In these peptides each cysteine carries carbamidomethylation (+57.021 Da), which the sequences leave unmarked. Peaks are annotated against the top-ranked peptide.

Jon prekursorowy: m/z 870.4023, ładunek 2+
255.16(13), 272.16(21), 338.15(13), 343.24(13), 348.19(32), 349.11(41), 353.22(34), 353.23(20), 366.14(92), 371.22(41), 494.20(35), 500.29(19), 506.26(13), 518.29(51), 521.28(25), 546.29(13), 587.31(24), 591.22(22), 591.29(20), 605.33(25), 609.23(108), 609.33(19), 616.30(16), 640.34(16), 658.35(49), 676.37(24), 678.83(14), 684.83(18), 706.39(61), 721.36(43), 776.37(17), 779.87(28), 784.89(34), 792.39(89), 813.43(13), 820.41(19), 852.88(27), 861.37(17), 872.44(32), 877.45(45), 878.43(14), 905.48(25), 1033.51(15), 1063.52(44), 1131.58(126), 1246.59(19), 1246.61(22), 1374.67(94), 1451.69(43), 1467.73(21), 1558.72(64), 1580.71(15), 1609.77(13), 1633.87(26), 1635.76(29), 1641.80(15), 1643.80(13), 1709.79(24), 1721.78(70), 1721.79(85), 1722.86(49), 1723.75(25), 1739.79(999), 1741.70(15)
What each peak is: 521.28 (y4), 721.36 (y6), 792.39 (y7), 905.48 (y8), 1131.58 (y10), 1246.61 (y11), 1374.67 (y12), 366.14 (b2), 494.20 (b3), 609.23 (b4), 678.83 (y12-H2O^2), 1558.72 (y13-H2O), 779.87 (y13-H2O^2), 591.22 (b4-H2O), 338.15 (a2), 1739.79 (precursor)
Likeliest peptide: YW(ox)QDPELAEAFQAR (fair)

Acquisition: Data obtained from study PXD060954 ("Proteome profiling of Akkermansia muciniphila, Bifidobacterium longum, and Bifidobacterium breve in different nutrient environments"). The sample comes from Akkermansia muciniphila ATCC BAA-835. Sample conditions: strain: ATCC BAA-835; treatment: monoculture; medium: BHI base medium; material: cell pellet; time: 24 h. The proteins had been digested by trypsin. Instrument used: timsTOF Pro.